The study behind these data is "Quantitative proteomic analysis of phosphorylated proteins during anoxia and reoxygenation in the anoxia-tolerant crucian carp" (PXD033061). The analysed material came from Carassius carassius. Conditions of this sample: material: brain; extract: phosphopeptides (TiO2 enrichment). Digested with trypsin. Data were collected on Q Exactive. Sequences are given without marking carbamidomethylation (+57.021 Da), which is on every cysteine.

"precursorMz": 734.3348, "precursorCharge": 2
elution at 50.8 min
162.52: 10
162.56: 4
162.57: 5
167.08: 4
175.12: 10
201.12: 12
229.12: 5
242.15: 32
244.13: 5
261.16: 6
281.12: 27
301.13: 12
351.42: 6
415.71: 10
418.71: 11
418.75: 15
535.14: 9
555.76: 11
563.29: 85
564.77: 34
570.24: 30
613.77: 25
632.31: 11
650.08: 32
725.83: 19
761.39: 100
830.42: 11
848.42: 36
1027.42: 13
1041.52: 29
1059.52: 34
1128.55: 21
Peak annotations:
  761.39 y7
  563.29 y5
  564.77 y11-H3PO4++
  242.15 b2
  570.24 y10++
  1041.52 y10-H3PO4
  613.77 y11++
  1128.55 y11-H3PO4
  725.83 precursor-NH3++
  830.42 y8-H3PO4
  415.71 y8-H3PO4++
  175.12 y1
Proposed peptides: {"IQSPNS(ph)PTPGSFR": "60%", "IQS(ph)PNSPTPGSFR": "40%"}